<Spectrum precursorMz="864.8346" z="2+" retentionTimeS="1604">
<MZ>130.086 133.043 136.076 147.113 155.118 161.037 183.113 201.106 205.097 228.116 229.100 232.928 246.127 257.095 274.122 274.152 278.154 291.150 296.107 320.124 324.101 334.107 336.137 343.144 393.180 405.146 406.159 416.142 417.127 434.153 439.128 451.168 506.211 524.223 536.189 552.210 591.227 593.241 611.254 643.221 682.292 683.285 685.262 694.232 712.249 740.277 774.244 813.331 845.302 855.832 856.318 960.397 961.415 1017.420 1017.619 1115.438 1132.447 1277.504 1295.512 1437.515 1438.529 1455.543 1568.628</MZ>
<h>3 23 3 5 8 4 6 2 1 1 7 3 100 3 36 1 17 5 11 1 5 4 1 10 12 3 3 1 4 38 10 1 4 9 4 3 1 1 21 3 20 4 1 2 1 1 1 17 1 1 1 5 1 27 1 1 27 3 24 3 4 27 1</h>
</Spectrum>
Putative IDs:
#1 C(cam)LC(cam)YDGFMASMDMK, 99%
Modifications: carbamidomethylation on C1 and carbamidomethylation on C3
Theoretical neutral mass: 1727.6486 Da
Share of listed intensity explained: 85%
Backbone bonds with an ion: 13 of 13
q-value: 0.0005
Taxon: Homo sapiens
Measured neutral mass: 1727.655 Da
Identified fragments: 147.113 y1, 278.154 y2, 393.180 y3, 524.223 y4, 611.254 y5, 682.292 y6, 813.331 y7, 960.397 y8, 1017.420 y9, 1132.447 y10, 1295.512 y11, 1455.543 y12, 1568.628 y13, 274.122 b2, 434.153 b3, 712.249 b5, 130.086 y1-NH3, 506.211 y4-H2O, 593.241 y5-H2O, 1277.504 y11-H2O, 416.142 b3-H2O, 694.232 b5-H2O, 133.043 a1, 246.127 a2, 406.159 a3, 855.832 precursor-H2O++, 856.318 precursor-NH3++, 205.097 internal GF, 296.107 internal C(cam)Y-CO, 320.124 internal DGF, 324.101 internal C(cam)Y, 334.107 internal SMD, 336.137 internal GFM, 405.146 internal ASMD, 439.128 internal C(cam)YD, 451.168 internal DGFM, 552.210 internal LC(cam)YD, 136.076 Imm-Y

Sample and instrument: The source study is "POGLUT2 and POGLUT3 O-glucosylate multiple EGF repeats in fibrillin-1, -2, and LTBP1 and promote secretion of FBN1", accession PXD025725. In terms of species, the sample is from Homo sapiens. Conditions of this sample: strain: HEK293T; material: recombinant protein purified from conditioned medium; genotype: wild type; protein: FBN2 N-terminal fragment. The protein sample was treated with trypsin for digestion. Peptides were fragmented with HCD and the spectra were recorded on Q Exactive.